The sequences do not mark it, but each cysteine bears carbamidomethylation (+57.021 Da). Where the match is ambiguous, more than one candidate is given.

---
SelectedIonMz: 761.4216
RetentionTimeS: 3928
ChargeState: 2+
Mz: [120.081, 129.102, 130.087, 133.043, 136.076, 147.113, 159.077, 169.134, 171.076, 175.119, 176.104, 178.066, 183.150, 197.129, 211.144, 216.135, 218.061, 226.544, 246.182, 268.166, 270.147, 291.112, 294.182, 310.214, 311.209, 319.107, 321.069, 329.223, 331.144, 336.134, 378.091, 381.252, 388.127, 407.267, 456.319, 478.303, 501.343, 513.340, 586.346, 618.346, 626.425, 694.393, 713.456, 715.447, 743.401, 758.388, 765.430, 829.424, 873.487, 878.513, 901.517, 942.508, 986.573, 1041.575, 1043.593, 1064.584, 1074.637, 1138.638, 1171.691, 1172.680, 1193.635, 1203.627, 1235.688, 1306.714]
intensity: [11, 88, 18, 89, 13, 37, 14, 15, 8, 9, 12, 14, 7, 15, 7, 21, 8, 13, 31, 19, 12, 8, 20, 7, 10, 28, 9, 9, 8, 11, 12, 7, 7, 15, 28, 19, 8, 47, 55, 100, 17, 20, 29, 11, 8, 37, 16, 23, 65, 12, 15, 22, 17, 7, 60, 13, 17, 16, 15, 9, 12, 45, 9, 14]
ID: SKLEYWVDGVVVK
Reliability: very high
Mods: none
Calculated mass: 1520.8239 Da
Mass error: +3.1 ppm
Backbone bonds with an ion: 8 of 12
Observed mass: 1520.829 Da
Order taken from the database: S1-K2, V7-D8, G9-V11
What each peak is: 147.113 y1, 246.182 y2, 501.343 y5, 715.447 y7, 901.517 y8, 1064.584 y9, 1193.635 y10, 1306.714 y11, 216.135 b2, 329.223 b3, 129.102 y1-H2O, 130.087 y1-NH3, 311.209 b3-H2O, 136.076 imm(Y)
Probable second peptide in the scan: TGCCGLCSLGPLVK (2+, m/z 761.37): 159.077 b2, 319.107 b3, 456.319 y4, 513.340 y5, 626.425 y6, 713.456 y7, 873.487 y8, 986.573 y9, 1043.593 y10, 1203.627 y11

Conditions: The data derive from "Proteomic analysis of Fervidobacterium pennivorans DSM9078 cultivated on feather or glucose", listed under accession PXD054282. Sample from Fervidobacterium pennivorans DSM 9078. The sample: strain: DSM 9078; genome: CP003260. Peptides were generated by digestion with trypsin. Which instrument? Orbitrap Exploris 480.